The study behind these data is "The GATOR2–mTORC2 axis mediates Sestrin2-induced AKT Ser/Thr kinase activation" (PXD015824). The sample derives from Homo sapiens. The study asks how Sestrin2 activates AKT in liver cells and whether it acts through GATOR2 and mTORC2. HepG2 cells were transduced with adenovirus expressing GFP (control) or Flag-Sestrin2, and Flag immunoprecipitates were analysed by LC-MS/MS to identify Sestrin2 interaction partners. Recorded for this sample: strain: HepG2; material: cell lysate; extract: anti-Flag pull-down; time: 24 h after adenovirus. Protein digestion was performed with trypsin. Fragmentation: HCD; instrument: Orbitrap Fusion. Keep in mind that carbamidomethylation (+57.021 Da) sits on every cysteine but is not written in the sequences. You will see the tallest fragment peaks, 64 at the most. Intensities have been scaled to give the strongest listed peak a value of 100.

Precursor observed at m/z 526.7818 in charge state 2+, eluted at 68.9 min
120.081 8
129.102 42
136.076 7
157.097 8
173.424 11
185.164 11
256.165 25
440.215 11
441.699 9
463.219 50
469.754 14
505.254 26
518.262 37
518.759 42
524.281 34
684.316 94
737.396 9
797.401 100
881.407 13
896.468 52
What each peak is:
524.281  y4
684.316  y5
797.401  y6
896.468  y7
157.097  b2
256.165  b3
129.102  a2
518.262  prec-NH3++
120.081  imm(F)
Candidates, best first:
- GVVLCTFTR [0.99]
Modified residues: only the fixed ones; Explained intensity: 66%; Backbone bonds with an ion: 4 of 8; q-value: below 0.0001; Protein match: Small ribosomal subunit protein uS12m (MRPS12, O15235); Position in protein: 60-68; Organism: Homo sapiens; Order not fixed by the main ion series: G1-V2, T6-R9